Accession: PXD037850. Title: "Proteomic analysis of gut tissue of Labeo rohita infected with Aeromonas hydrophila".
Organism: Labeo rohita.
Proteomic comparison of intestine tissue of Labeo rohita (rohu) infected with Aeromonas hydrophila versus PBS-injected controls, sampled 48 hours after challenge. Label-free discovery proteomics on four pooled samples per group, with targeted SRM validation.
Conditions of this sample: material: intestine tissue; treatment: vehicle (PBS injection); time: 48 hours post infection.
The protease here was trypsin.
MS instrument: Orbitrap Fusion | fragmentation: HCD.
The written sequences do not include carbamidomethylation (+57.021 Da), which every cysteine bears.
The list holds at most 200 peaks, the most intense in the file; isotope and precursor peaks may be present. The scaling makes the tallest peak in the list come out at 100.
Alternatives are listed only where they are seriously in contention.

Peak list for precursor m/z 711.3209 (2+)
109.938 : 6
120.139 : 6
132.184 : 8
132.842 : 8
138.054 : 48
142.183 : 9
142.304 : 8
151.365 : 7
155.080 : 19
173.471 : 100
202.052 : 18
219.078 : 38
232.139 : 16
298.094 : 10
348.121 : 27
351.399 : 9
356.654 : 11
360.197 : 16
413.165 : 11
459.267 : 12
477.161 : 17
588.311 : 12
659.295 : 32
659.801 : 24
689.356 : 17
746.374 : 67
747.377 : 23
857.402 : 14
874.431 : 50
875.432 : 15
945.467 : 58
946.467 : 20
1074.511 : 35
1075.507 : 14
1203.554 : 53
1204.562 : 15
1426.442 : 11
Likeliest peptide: AM[+15.9949]EEAQGTEVQGR
Confidence: secure
Matched intensity: 64%
Measured neutral mass: 1420.627 Da
Order not shown by the fragments: A1-M2, G12-R13
Identified fragments: 155.080 b2-64, 219.078 b2, 232.139 y2, 348.121 b3, 360.197 y3, 413.165 b4-64, 459.267 y4, 477.161 b4, 588.311 y5, 689.356 y6, 746.374 y7, 747.377 y7 iso1, 857.402 y8-17, 874.431 y8, 875.432 y8 iso1, 945.467 y9, 946.467 y9 iso1, 1074.511 y10, 1075.507 y10 iso1, 1203.554 y11, 1204.562 y11 iso1